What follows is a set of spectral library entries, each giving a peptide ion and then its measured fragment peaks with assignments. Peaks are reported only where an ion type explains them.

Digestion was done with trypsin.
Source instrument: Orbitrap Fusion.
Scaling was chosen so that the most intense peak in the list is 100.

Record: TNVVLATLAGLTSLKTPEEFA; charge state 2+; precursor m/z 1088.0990
216.098 = 46 "b2"
315.165 = 50 "b3"
356.145 = 37 "internal PEE"
414.234 = 37 "b4"
457.195 = 37 "internal TPEE"
527.322 = 44 "b5"
592.263 = 100 "y5"
681.388 = 38 "b7-H2O"
693.308 = 30 "y6"
821.404 = 74 "y7"
1292.674 = 96 "y12"
1363.701 = 50 "y13"
Conf.: confident